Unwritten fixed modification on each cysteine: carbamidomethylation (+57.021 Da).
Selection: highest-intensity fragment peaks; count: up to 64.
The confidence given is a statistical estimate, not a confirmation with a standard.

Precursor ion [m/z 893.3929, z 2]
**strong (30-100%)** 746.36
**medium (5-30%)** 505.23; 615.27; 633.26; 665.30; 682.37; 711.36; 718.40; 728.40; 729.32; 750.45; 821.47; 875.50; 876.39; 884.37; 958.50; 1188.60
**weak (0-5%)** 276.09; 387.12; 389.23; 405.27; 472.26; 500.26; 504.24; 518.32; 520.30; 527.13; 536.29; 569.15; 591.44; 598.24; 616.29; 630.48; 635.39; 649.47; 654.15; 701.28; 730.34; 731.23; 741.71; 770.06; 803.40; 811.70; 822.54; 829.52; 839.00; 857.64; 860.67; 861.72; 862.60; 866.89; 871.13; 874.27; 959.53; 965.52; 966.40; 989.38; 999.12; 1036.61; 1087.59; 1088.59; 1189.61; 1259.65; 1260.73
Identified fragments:
* 520.30 = y4
* 649.47 = y5 +E
* 750.45 = y6 +T
* 821.47 = y7 +A
* 958.50 = y8 +H
* 1087.59 = y9 +E
* 1188.60 = y10 +T
* 1259.65 = y11 +A
* 965.52 = b8
* 1036.61 = b9 +A
* 803.40 = y7-H2O
* 682.37 = b6-NH3
* 822.54 = y7 isotope
* 959.53 = y8 isotope
* 966.40 = b8 isotope
* 1088.59 = y9 isotope
* 1189.61 = y10 isotope
* 1260.73 = y11 isotope
ID: (+27.99)-LQQEATEHATESEER
ID confidence: 85%
Lower-ranked matches: none close
Modifications: formylation on the N-terminus; Formula: C71H112N22O32; Precursor mass error: -5.6 ppm; Intensity explained: 20%; Bonds covered: 8 of 14; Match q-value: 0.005; Measured neutral mass: 1784.771 Da; Residues whose order the peaks leave open: L1-E4, S12-R15

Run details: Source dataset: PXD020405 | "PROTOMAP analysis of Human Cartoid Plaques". The biological material was derived from Homo sapiens. Recorded for this sample: material: carotid atherosclerotic plaque tissue; clinical group: carotid atherosclerosis; method: SDS-PAGE in-gel tryptic digest, label-free LC-MS/MS; fraction: gel band 9. The peptides result from digestion with trypsin. Fragmentation was carried out by CID. The fragment scans are low resolution (about ±0.5 m/z).